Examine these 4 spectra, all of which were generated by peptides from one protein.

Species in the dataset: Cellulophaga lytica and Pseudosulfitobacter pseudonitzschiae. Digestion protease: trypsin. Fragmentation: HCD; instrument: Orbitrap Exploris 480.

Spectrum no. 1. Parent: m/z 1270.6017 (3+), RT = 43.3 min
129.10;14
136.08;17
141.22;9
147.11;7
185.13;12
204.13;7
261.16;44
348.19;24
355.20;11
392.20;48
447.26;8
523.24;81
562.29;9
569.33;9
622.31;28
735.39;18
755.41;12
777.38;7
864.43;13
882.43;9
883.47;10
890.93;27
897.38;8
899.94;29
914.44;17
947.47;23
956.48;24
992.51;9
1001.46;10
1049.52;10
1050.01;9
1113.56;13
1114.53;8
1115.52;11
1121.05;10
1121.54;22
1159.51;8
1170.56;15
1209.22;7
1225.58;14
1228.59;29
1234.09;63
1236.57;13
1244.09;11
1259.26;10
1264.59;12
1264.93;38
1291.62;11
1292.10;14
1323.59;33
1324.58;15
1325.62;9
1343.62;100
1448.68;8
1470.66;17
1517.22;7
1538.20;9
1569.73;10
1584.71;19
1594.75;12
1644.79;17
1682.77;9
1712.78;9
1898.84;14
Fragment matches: 147.11: y1 | 204.13: y2 | 261.16: y3 | 392.20: y4 | 523.24: y5 | 622.31: y6 | 735.39: y7 | 864.43: y8 | 1121.54: y10 | 1236.57: y11 | 1323.59: y12 | 1470.66: y13 | 1584.71: y14 | 1712.78: y15 | 1898.84: y16 | 1121.05: y19(2+) | 1234.09: y21(2+) | 1291.62: y22(2+) | 1448.68: y25(2+) | 1517.22: y26(2+) | 1209.22: y31(3+) | 185.13: b2 | 348.19: b3 | 447.26: b4 | 562.29: b5 | 777.38: b7 | 914.44: b8 | 1001.46: b9 | 1115.52: b10 | 1228.59: b11 | 1343.62: b12 | 1569.73: b14 | 899.94: b16(2+) | 956.48: b17(2+) | 1049.52: b18(2+) | 1113.56: b19(2+) | 1170.56: b20(2+) | 1244.09: b21(2+) | 1538.20: b26(2+) | 1594.75: b27(2+) | 129.10: y1-H2O | 1225.58: y21-NH3(2+) | 1325.62: b12-H2O | 890.93: b16-H2O(2+) | 947.47: b17-H2O(2+) | 1264.59: precursor-H2O(3+) | 1264.93: precursor-NH3(3+) | 355.20: int(PEK) | 569.33: int(PEKTI) | 755.41: int(PEKTIW) | 136.08: imm(Y)
Sequences that fit:
* IAYVDQSHSNIDPEKTIWQNFSDEQELVMMGGK 99%

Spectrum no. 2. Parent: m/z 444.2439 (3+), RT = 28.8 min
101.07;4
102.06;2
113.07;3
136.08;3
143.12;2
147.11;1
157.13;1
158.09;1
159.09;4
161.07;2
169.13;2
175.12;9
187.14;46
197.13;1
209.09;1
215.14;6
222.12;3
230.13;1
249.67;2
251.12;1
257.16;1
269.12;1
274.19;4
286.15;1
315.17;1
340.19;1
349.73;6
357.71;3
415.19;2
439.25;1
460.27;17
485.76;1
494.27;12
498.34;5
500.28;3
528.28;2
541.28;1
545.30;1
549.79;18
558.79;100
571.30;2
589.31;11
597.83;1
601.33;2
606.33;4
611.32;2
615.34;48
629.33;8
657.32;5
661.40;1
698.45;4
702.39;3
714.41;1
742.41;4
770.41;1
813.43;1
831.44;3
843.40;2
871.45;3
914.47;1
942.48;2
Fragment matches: 175.12: y1 | 274.19: y2 | 460.27: y3 | 589.31: y4 | 702.39: y5 | 831.44: y6 | 494.27: y7(2+) | 558.79: y8(2+) | 615.34: y9(2+) | 215.14: b2 | 500.28: b4 | 629.33: b5 | 315.17: b5(2+) | 742.41: b6 | 871.45: b7 | 158.09: y1-NH3 | 257.16: y2-NH3 | 222.12: y3-NH3(2+) | 571.30: y4-H2O | 286.15: y4-H2O(2+) | 813.43: y6-H2O | 485.76: y7-NH3(2+) | 549.79: y8-H2O(2+) | 606.33: y9-H2O(2+) | 197.13: b2-H2O | 611.32: b5-H2O | 187.14: a2 | 601.33: a5 | 415.19: int(ERE) | 528.28: int(LERE) | 102.06: imm(E) | 159.09: imm(W)
Sequences that fit:
* TLERELEWVR 99%

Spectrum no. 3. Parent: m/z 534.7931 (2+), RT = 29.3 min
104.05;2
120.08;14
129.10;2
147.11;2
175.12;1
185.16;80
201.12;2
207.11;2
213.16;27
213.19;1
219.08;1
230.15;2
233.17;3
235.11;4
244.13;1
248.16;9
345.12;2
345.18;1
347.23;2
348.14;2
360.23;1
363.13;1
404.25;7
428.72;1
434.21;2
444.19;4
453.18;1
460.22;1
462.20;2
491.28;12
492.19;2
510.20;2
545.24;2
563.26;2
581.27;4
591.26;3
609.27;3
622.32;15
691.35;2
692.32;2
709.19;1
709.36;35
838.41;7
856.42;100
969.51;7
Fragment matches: 147.11: y1 | 248.16: y2 | 347.23: y3 | 404.25: y4 | 491.28: y5 | 622.32: y6 | 709.36: y7 | 856.42: y8 | 428.72: y8(2+) | 969.51: y9 | 213.16: b2 | 360.23: b3 | 129.10: y1-H2O | 230.15: y2-H2O | 838.41: y8-H2O | 185.16: a2 | 201.12: int(VT) | 207.11: int(FS-CO) | 219.08: int(SM) | 235.11: int(FS) | 244.13: int(SGV) | 345.18: int(SGVT) | 363.13: int(SMSG) | 104.05: imm(M) | 120.08: imm(F)
Sequences that fit:
* VIFSMSGVTK 99%

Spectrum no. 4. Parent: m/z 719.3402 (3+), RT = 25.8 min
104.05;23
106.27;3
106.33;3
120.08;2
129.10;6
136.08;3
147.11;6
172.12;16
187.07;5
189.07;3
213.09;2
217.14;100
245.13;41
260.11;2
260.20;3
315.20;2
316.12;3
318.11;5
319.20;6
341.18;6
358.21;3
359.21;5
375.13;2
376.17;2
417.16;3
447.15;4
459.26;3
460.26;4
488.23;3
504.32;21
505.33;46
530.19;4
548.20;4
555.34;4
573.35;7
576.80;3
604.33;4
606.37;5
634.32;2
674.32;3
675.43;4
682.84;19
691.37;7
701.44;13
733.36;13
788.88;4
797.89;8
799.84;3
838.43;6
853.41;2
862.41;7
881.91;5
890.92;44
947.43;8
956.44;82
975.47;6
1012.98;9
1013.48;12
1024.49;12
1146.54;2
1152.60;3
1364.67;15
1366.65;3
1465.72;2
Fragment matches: 147.11: y1 | 319.20: y3 | 604.33: y6 | 691.37: y7 | 838.43: y8 | 1024.49: y10 | 1152.60: y11 | 576.80: y11(2+) | 634.32: y12(2+) | 1364.67: y13 | 682.84: y13(2+) | 1465.72: y14 | 733.36: y14(2+) | 797.89: y15(2+) | 862.41: y16(2+) | 890.92: y17(2+) | 956.44: y18(2+) | 1012.98: y19(2+) | 245.13: b2 | 376.17: b3 | 129.10: y1-H2O | 488.23: y5-NH3 | 788.88: y15-H2O(2+) | 853.41: y16-H2O(2+) | 881.91: y17-H2O(2+) | 947.43: y18-H2O(2+) | 217.14: a2 | 187.07: int(GE) | 189.07: int(MG) | 213.09: int(PD) | 316.12: int(GEE) | 318.11: int(MGE) | 341.18: int(PDK) | 417.16: int(GEET) | 447.15: int(MGEE) | 104.05: imm(M) | 120.08: imm(F) | 1013.48: y19(2+)+i
Sequences that fit:
* MIMGEETPDKGEFSVGETAK 90%

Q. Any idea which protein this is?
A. Energy-dependent translational throttle protein EttA (ettA, F0RAF7, Cellulophaga lytica).

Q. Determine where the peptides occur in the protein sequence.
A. VIFSMSGVTK (7-16), TLERELEWVR (277-286), MIMGEETPDKGEFSVGETAK (377-396), IAYVDQSHSNIDPEKTIWQNFSDEQELVMMGGK (397-429).

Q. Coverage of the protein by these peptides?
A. In residues: 73 of 563, or 13%.